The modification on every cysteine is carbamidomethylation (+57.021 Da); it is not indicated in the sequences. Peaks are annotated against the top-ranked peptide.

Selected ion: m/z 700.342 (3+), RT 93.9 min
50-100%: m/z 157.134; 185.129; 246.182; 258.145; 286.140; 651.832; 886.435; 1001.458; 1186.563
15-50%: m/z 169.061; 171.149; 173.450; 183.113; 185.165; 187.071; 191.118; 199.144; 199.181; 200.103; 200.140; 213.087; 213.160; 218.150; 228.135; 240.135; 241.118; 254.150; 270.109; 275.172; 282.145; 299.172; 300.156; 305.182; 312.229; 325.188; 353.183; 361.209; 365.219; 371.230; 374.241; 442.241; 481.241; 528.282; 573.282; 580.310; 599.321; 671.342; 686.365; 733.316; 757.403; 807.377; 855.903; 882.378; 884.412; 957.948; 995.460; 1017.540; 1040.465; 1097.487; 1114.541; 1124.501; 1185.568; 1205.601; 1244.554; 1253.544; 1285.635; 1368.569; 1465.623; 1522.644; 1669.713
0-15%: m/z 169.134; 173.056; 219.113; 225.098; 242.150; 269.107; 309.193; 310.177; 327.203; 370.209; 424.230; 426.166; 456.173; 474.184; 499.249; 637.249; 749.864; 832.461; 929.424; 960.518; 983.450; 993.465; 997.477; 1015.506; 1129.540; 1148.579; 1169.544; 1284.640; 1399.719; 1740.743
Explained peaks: 157.134: a2; 185.129: b2; 246.182: y2; 361.209: y3; 671.342: y5; 749.864: y13^2; 807.377: y14^2; 855.903: y15^2; 884.412: y16^2; 957.948: y17^2; 993.465: y18^2
Peptide call: IAFGPDEEIGRGADYFDVK
Match probability: 99%
Modifications: none | Calculated mass: 2098.0007 Da | Explained intensity: 14% | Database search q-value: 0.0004 | Protein: Peptidase T (pepT, P58794) | Protein positions: 173-191 | Order not fixed by the main ion series: E7-D14, Y15-F16, V18-K19

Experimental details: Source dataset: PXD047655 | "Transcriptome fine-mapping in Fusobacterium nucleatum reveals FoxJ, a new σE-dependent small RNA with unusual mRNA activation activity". Taxonomy: Fusobacterium nucleatum subsp. nucleatum ATCC 23726. Sample details: strain: ATCC 23726; material: cells; genome: NZ_CP028109.1. Enzymatic digestion was performed using trypsin. The peptide ions were fragmented by HCD; the mass spectrometer was Orbitrap Fusion.